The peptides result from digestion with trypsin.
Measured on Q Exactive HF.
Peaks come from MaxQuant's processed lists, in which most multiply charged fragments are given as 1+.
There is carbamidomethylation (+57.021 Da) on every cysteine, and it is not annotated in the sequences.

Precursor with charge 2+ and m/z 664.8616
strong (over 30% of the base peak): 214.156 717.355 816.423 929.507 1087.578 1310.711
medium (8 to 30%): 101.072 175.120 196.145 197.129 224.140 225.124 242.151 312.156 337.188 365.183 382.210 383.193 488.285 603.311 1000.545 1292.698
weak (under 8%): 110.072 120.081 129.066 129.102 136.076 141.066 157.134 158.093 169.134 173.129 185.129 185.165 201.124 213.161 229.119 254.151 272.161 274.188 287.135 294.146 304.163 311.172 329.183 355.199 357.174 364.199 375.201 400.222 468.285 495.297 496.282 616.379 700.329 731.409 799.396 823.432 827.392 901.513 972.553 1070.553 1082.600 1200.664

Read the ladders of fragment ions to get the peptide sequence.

Converting the precursor at m/z 664.8616 (2+) to neutral mass gives 1327.709 Da.

y series, C-terminal end first, starting from the mass of water plus a proton (19.018):
y1 175.120: +156.102 = R
y2 304.163: +129.043 = E
y3 375.201: +71.038 = A
y4 488.285: +113.084 = L/I
y5 603.311: +115.026 = D
y6 717.355: +114.044 = N
y7 816.423: +99.068 = V
y8 929.507: +113.084 = L/I
y9 1000.545: +71.038 = A
y10 1087.578: +87.033 = S
y11 1200.664: +113.086 = L/I
From the final y ion to the whole peptide (MH+): 128.05 = Q

b ladder (N-terminus first), start = proton (1.007):
b2 242.151: +241.144 = maybe L/I + Q; order not shown
b3 329.183: +87.032 = S
b4 400.222: +71.039 = A

The sequence assigned to this spectrum is QLSAIVNDLAER, and its computed mass is 1327.710 Da. These steps cannot tell L from I.

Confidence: 0.99
Ion assignments:
a1	101.072
AI-CO internal	157.134
y1-NH3	158.093
LS-CO internal	173.129
y1	175.120
AI internal	185.129
IV-CO internal	185.165
LS internal	201.124
IV internal	213.161
a2	214.156
b2-H2O	224.140
b2-NH3	225.124
DL internal	229.119
b2	242.151
LSA-H2O internal	254.151
LSA internal	272.161
y2-NH3	287.135
y2	304.163
b3-H2O	311.172
b3-NH3	312.156
b3	329.183
y3	375.201
b4-H2O	382.210
b4-NH3	383.193
b4	400.222
y4	488.285
b5-H2O	495.297
b5-NH3	496.282
y5	603.311
y6-NH3	700.329
y6	717.355
y7-NH3	799.396
y7	816.423
b8-H2O	823.432
y8	929.507
y9	1000.545
y10-NH3	1070.553
y10	1087.578
y11	1200.664